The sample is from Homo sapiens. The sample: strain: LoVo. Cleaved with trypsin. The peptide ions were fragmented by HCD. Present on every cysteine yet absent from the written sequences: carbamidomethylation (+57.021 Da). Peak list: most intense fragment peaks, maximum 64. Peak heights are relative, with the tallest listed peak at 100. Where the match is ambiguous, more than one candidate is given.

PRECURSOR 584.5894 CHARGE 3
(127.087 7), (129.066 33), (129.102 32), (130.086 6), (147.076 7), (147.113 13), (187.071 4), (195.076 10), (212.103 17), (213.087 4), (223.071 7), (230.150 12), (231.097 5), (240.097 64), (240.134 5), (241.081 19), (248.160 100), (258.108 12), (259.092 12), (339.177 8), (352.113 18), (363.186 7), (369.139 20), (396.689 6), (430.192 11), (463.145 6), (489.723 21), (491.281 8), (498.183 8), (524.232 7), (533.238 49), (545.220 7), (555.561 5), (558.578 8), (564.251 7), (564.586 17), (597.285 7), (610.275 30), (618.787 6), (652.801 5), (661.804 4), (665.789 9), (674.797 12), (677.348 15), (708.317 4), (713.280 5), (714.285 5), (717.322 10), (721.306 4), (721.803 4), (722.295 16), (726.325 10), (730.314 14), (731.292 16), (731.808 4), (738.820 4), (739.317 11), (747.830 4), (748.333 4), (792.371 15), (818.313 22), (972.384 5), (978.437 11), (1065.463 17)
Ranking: {"EQEEK[+43.0058]SGEDGEKDTK": 0.85, "[+43.0058]-EQEEKSGEDGEKDTK": 0.15}
Localization is not certain.
Calculated mass: 1750.7493 Da | Precursor mass error: -1.7 ppm | Cleavages seen: 10 of 14 | Protein: Matrin-3 (MATR3, P43243) | Location: 626-640 | Precursor neutral mass: 1750.746 Da | Order not shown by the fragments: E1-Q2, G7-E8, G10-E11
Peak identities, assuming the first: 129.102 is y1-H2O; 130.086 is y1-NH3; 147.113 is y1; 187.071 is GE internal; 230.150 is y2-H2O; 231.097 is EE-CO internal; 240.097 is b2-H2O; 241.081 is b2-NH3; 248.160 is y2; 258.108 is b2; 259.092 is EE internal; 339.177 is y6²⁺; 363.186 is y3; 369.139 is b3-H2O; 396.689 is y7²⁺; 430.192 is EEK[+43.0058] internal; 489.723 is y9²⁺; 491.281 is y4; 498.183 is b4-H2O; 524.232 is y10-H2O²⁺; 533.238 is y10²⁺; 610.275 is y11-NH3²⁺; 618.787 is y11²⁺; 674.797 is y12-NH3²⁺; 677.348 is y6; 738.820 is y13-H2O²⁺; 739.317 is y13-NH3²⁺; 747.830 is y13²⁺; 748.333 is y13²⁺ isotope; 792.371 is y7; 978.437 is y9; 1065.463 is y10